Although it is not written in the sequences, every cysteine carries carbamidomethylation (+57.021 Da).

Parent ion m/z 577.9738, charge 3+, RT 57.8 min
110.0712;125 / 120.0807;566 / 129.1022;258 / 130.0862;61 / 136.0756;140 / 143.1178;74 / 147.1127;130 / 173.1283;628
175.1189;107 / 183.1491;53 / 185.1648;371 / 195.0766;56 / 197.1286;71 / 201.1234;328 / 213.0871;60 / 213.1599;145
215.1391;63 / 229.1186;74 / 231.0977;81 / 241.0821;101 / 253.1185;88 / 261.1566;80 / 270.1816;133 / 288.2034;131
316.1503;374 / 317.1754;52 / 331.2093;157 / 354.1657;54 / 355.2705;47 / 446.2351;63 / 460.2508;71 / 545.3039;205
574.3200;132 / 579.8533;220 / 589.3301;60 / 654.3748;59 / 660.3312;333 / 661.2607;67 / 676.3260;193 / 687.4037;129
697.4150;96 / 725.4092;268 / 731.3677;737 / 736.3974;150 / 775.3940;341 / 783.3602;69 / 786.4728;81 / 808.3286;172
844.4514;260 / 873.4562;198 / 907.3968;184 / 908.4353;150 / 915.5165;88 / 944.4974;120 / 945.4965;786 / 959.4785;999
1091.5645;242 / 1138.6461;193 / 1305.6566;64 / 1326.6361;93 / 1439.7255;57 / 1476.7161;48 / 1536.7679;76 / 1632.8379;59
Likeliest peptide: VFRPPGAVGDEEFLAK, fairly high
Calculated mass: 1730.8992 Da; Mass error: +0.2 ppm; Bonds covered: 5 of 15
Assigned peaks:
120.0807 F immonium
201.1234 y2-NH3
725.4092 b7
129.1022 y1-H2O
908.4353 y8
147.1127 y1
697.4150 a7
130.0862 y1-NH3
589.3301 y5-H2O
1632.8379 y15
654.3748 b6

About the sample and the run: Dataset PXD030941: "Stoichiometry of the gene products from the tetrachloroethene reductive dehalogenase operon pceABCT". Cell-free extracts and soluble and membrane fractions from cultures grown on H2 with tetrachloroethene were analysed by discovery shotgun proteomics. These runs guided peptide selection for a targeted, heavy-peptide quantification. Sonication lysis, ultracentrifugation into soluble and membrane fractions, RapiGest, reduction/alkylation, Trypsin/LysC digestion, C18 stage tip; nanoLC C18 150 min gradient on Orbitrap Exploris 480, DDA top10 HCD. The peptides come from proteins digested with trypsin. Analysis was carried out on Orbitrap Exploris 480.